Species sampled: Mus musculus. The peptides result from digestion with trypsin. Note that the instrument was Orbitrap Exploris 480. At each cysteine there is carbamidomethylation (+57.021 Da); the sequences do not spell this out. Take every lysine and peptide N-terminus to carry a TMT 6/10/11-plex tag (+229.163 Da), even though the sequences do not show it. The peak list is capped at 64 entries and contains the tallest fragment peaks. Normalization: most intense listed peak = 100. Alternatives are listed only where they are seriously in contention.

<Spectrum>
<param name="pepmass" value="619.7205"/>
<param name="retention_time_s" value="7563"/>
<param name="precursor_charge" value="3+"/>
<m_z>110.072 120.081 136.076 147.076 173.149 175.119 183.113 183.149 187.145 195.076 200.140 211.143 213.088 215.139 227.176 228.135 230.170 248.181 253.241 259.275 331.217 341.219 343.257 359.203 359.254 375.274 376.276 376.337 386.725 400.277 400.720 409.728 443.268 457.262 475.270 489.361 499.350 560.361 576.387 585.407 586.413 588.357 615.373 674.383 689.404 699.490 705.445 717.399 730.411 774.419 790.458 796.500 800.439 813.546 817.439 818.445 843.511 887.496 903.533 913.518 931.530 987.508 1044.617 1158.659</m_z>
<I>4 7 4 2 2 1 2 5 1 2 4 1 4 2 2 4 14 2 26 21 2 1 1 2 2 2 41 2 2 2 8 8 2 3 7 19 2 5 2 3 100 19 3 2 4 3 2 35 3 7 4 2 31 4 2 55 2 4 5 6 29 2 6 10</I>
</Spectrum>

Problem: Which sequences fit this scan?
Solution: TSGLETLLNIPIK
Assignment confidence: 99%

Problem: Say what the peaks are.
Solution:
mz,ion
183.149,int(IP-CO)
187.145,int(TL-CO)
200.140,int(LN-CO)
211.143,int(IP)
215.139,int(TL)
227.176,int(LL)
228.135,int(LN)
230.170,tag ion
331.217,b1
341.219,int(LLN)
359.254,y1-NH3
376.276,y1
457.262,b3-H2O
475.270,b3
489.361,y2
560.361,a4
586.413,y3
588.357,b4
689.404,a5
699.490,y4
717.399,b5
800.439,b6-H2O
813.546,y5
818.445,b6
903.533,a7
913.518,b7-H2O
931.530,b7
1044.617,b8
1158.659,b9

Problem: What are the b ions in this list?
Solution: b1, b3, b4, b5, b6, b7, b8 and b9.